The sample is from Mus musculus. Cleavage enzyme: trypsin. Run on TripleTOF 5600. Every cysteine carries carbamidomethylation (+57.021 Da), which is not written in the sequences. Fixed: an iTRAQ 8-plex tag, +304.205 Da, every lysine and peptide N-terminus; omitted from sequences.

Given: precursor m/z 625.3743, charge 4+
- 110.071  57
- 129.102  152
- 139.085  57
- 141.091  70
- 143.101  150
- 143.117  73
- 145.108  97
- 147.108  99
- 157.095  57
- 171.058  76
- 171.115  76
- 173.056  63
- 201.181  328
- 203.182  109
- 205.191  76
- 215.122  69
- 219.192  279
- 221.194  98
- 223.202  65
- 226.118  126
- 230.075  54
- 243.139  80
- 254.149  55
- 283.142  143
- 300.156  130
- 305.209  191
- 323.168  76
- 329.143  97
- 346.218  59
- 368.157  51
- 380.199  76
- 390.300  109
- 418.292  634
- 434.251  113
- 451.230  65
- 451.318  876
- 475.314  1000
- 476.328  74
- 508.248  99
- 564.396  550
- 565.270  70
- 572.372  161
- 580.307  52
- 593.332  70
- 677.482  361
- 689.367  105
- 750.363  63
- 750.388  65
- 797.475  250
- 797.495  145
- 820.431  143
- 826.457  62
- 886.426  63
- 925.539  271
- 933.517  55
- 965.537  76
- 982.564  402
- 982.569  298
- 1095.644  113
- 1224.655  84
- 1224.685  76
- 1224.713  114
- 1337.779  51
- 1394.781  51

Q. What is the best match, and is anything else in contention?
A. LGPPQQGLELGVGDGVLLK
Match confidence: confident, 99%

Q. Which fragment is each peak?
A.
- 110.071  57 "n/a"
- 129.102  152 "internal GV-CO"
- 139.085  57 "n/a"
- 141.091  70 "n/a"
- 143.101  150 "n/a"
- 143.117  73 "n/a"
- 145.108  97 "n/a"
- 147.108  99 "n/a"
- 157.095  57 "internal GV"
- 171.058  76 "n/a"
- 171.115  76 "n/a"
- 173.056  63 "internal GD"
- 201.181  328 "n/a"
- 203.182  109 "n/a"
- 205.191  76 "n/a"
- 215.122  69 "n/a"
- 219.192  279 "n/a"
- 221.194  98 "n/a"
- 223.202  65 "n/a"
- 226.118  126 "internal PQ"
- 230.075  54 "internal GDG"
- 243.139  80 "n/a"
- 254.149  55 "n/a"
- 283.142  143 "n/a"
- 300.156  130 "internal GLE"
- 305.209  191 "intact tag"
- 323.168  76 "internal PPQ"
- 329.143  97 "internal GVGD"
- 346.218  59 "n/a"
- 368.157  51 "n/a"
- 380.199  76 "n/a"
- 390.300  109 "a_1"
- 418.292  634 "b_1"
- 434.251  113 "n/a"
- 451.230  65 "internal PPQQ"
- 451.318  876 "y_1"
- 475.314  1000 "b_2"
- 476.328  74 "n/a"
- 508.248  99 "internal PPQQG"
- 564.396  550 "y_2"
- 565.270  70 "n/a"
- 572.372  161 "b_3"
- 580.307  52 "n/a"
- 593.332  70 "n/a"
- 677.482  361 "y_3"
- 689.367  105 "n/a"
- 750.363  63 "n/a"
- 750.388  65 "n/a"
- 797.475  250 "b_5"
- 797.495  145 "n/a"
- 820.431  143 "n/a"
- 826.457  62 "n/a"
- 886.426  63 "n/a"
- 925.539  271 "b_6"
- 933.517  55 "n/a"
- 965.537  76 "b_7-NH3"
- 982.564  402 "b_7"
- 982.569  298 "n/a"
- 1095.644  113 "b_8"
- 1224.655  84 "n/a"
- 1224.685  76 "b_9"
- 1224.713  114 "n/a"
- 1337.779  51 "b_10"
- 1394.781  51 "b_11"

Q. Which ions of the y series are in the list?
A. y1, y2 and y3.

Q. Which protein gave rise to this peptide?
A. DNA ligase 1 (Lig1, P37913), residues 336 to 354.

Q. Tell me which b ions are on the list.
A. b1, b2, b3, b5, b6, b7, b8, b9, b10 and b11.

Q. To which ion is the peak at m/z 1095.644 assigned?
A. The ion b_8 accounts for m/z 1095.644: the first 8 residues (LGPPQQGL), charge 1+.